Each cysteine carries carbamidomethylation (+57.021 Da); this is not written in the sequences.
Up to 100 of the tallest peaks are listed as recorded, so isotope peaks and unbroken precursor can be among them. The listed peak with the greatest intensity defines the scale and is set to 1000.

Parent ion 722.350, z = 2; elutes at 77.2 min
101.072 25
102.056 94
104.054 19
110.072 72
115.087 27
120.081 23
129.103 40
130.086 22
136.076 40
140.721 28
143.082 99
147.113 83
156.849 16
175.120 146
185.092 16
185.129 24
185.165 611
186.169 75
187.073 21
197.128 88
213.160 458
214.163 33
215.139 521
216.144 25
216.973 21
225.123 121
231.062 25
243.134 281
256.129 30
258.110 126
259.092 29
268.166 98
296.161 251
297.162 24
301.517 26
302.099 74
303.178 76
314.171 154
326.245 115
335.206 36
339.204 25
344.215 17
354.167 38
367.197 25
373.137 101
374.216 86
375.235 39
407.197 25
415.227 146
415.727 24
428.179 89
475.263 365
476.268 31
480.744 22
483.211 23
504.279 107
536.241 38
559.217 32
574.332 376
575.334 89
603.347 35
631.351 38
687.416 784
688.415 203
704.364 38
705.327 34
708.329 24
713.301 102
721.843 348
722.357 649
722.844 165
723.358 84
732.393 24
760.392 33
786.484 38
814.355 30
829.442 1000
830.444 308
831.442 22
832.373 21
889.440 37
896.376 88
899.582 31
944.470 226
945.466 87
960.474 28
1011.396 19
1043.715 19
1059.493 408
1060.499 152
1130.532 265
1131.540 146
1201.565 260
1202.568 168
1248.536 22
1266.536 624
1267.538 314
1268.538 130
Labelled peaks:
y1 +R	175.12
y3 +TV	375.24
y4 +E	504.28
y5 +V	603.35
y6 +E	732.39
y7 +P	829.44
y7(2+)	415.23
y8 +D	944.47
y9 +D	1059.49
y10 +A	1130.53
y11 +A	1201.57
b2 +EL	243.13
b3 +A	314.17
b2-H2O	225.12
b3-H2O	296.16
b4-H2O	367.20
a1	102.06
a2	215.14
prec(2+)	722.36
int(AA-CO)	115.09
int(AA)	143.08
int(LA)	185.13
int(AD)	187.07
int(DD)	231.06
int(AAD)	258.11
int(ADD)	302.10
int(AADD)	373.14
a2 13C	216.14
b3-H2O 13C	297.16
y7(2+) 13C	415.73
y7 13C	830.44
y7 13C2	831.44
y8 13C	945.47
y9 13C	1060.50
y10 13C	1131.54
y11 13C	1202.57
Proposed sequence: ELAADDPEVETVR
Posterior probability: 0.99
Mods: none; Chemical formula: C60H98N16O25; Calculated monoisotopic mass: 1442.6889 Da; Taxon: Gallus gallus

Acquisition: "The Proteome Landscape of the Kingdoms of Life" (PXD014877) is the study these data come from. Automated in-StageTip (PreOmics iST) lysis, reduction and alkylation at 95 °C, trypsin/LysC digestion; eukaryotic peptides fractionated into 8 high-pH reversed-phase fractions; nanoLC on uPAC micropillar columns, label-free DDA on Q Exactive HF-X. Digestion protease: trypsin. For these spectra the fragmentation method was HCD.